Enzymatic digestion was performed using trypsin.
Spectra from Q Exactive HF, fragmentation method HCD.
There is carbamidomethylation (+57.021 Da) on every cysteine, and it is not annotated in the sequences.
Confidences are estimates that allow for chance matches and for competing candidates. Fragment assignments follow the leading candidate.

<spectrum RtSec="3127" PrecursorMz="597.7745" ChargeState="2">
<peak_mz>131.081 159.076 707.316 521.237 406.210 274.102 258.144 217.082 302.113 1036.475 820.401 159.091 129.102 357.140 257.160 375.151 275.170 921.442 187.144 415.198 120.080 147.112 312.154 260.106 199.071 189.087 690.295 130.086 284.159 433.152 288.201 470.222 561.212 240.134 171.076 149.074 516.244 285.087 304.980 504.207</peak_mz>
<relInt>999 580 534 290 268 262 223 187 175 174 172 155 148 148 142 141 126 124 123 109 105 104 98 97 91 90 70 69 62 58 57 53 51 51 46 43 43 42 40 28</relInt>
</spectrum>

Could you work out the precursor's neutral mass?
Taking the proton mass 1.00728 off the m/z and then multiplying by 2 gives 1193.534 Da.

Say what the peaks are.
147.112 y1 +K | 275.170 y2 +Q | 406.210 y3 +M | 521.237 y4 +N[Deamidated] | 707.316 y5 +W | 820.401 y6 +L | 921.442 y7 +T | 1036.475 y8 +D | 159.076 b2 +SA | 274.102 b3 +D | 375.151 b4 +T | 129.102 y1-H2O | 130.086 y1-NH3 | 257.160 y2-H2O | 258.144 y2-NH3 | 504.207 y4-NH3 | 690.295 y5-NH3 | 357.140 b4-H2O | 470.222 b5-H2O | 131.081 a2 | 189.087 int. DT-CO | 199.071 int. DT-H2O | 217.082 int. DT | 260.106 int. MQ | 302.113 int. WN[Deamidated] | 415.198 int. LWN[Deamidated] | 433.152 int. WN[Deamidated]M | 516.244 int. DTLW | 561.212 int. WN[Deamidated]MQ | 159.091 Imm-W

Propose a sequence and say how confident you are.
SADTLWN[Deamidated]MQK (confidence 0.99)

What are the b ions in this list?
b2, b3 and b4.

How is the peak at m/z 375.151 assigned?
What appears at m/z 375.151 is b4, namely the first 4 residues (SADT), charge 1+.

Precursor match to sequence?
The calculated m/z comes out at 597.7766, for an error of -3.5 ppm.